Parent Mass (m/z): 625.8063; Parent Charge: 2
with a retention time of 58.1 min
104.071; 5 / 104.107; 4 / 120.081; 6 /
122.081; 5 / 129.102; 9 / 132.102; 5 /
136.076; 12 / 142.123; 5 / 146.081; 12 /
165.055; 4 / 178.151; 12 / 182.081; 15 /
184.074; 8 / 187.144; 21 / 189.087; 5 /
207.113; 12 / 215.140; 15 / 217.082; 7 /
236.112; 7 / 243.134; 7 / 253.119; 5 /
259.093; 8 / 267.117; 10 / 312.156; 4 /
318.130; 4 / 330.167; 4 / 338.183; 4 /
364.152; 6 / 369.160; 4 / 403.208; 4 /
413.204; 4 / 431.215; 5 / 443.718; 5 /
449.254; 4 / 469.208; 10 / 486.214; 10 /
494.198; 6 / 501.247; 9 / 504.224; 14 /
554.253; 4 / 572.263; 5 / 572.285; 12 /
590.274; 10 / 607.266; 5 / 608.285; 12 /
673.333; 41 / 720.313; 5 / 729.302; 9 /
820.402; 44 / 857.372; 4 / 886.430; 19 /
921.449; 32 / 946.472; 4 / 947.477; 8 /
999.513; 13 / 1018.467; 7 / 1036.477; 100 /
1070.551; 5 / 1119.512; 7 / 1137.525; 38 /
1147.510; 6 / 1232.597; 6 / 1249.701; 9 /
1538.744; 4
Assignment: LTDTFTAYYR
Assignment confidence: 0.99
Also possible: none
Modifications: none
Formula: C58H83N13O18
Bonds covered: 8 of 9
Source protein: Tubulin polyglutamylase complex subunit 2 (TPGS2, Q68CL5)
Protein's organism: Homo sapiens
Observed mass: 1249.598 Da
Assigned peaks:
- F immonium, 120.081
- Y immonium, 136.076
- a2, 187.144
- internal TD-CO, 189.087
- b2, 215.140
- internal TD, 217.082
- b3-H2O, 312.156
- internal TDT, 318.130
- b3, 330.167
- y2, 338.183
- internal DTF, 364.152
- b4-H2O, 413.204
- b4, 431.215
- y3, 501.247
- y4, 572.285
- y5, 673.333
- y6, 820.402
- y7, 921.449
- y8-H2O, 1018.467
- y8, 1036.477
- y9-H2O, 1119.512
- y9, 1137.525

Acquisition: The sample comes from Homo sapiens. Sample details: strain: HCT116; material: colon cancer cells. Protease treatment was omitted before the peptides were measured. These spectra were measured on Orbitrap Fusion Lumos.